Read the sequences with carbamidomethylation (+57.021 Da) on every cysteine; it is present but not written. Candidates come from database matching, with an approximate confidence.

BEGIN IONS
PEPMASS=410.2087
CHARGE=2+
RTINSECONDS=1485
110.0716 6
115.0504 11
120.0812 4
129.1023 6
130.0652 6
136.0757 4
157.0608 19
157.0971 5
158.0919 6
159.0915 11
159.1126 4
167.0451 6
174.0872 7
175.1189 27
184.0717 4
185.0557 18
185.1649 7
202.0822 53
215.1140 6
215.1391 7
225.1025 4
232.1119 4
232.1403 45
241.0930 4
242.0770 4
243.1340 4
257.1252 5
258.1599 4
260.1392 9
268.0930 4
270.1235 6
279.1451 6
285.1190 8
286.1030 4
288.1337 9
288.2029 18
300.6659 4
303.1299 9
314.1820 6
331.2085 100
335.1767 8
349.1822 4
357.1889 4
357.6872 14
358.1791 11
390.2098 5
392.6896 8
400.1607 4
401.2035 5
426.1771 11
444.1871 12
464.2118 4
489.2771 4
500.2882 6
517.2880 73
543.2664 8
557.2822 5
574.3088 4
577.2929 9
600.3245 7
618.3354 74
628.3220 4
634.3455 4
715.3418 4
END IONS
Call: SNTWVGR
Estimated confidence: 99%
Runners-up: none
Chemical formula: C35H54N12O11
Calculated mass: 818.4035 Da
Precursor mass error: -0.8 ppm
Bond coverage: 5 of 6
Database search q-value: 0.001
Source protein: Mrna export factor elf1 (A0A0F7SXJ0)
Location: 844-850
Organism: Phaffia rhodozyma
Neutral mass: 818.403 Da
Residues the ladder does not order: S1-N2
Ion assignments: 129.1023: internal-VG-CO, 157.0971: internal-VG, 158.0919: y1-NH3, 159.0915: imm(W), 174.0872: a2, 175.1189: y1, 184.0717: b2-H2O, 185.0557: b2-NH3, 202.0822: b2, 215.1140: y2-NH3, 232.1403: y2, 260.1392: internal-TW-CO, 270.1235: internal-TW-H2O, 285.1190: b3-H2O, 286.1030: b3-NH3, 288.1337: internal-TW, 300.6659: y5-H2O^2, 303.1299: b3, 314.1820: y3-NH3, 331.2085: y3, 357.6872: y6-H2O^2, 358.1791: y6-NH3^2, 401.2035: p-H2O^2, 517.2880: y4, 600.3245: y5-H2O, 618.3354: y5

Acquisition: The biological source of the sample is Phaffia rhodozyma. Sample details: strain: CBS 6938; genotype: wild type; material: cells; time: 12 h culture; extract: K-ε-GG ubiquitin remnant peptide enrichment. The peptides come from proteins digested with trypsin. Spectra were acquired by HCD fragmentation; the instrument was Q Exactive HF-X.